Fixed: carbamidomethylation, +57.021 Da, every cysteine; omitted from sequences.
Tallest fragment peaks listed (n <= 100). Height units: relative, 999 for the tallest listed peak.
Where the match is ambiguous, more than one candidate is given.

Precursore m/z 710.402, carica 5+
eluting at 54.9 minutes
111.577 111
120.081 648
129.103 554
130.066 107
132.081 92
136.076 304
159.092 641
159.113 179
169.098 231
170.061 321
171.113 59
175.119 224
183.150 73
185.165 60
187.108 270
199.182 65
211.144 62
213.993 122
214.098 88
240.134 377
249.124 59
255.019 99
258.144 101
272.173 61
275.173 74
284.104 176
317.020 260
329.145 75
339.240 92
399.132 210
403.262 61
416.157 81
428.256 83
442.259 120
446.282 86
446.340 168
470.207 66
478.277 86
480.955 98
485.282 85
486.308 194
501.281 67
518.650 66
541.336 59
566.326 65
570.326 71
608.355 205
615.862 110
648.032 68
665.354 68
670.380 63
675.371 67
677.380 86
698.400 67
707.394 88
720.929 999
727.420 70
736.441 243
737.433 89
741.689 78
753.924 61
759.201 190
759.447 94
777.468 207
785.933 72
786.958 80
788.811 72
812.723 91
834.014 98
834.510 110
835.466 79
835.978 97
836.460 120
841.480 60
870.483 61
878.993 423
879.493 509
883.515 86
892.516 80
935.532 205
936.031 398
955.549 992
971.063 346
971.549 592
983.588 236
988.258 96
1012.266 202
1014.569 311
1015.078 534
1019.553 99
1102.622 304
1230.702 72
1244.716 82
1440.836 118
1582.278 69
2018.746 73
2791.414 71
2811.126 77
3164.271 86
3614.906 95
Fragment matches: 120.081 is immonium F; 129.103 is y1-18; 136.076 is immonium Y; 258.144 is y3-17; 275.173 is y3; 403.262 is y4; 442.259 is y8^2; 566.326 is y5; 736.441 is y7; 785.933 is y14^2; 835.466 is y15^2; 870.483 is y16-17^2; 878.993 is y16^2; 879.493 is y16^2 13C; 883.515 is y8; 935.532 is y17^2; 936.031 is y17^2 13C; 971.063 is y18^2; 1014.569 is y19^2; 1015.078 is y19^2 13C
Peptide: [+42.0106]-RLQVAGEITTGPRVSALSVVRDLGFFGIYKGAK
Chance of being right: 90%
Mods: acetylation on the N-terminus | Calculated monoisotopic mass: 3546.9675 Da | Cleavages seen: 11 of 32 | Protein match: Electrogenic aspartate/glutamate antiporter SLC25A13, mitochondrial (SLC25A13, Q9UJS0) | Position in protein: 455-487

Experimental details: The material is from Homo sapiens. The fragmentation method was HCD.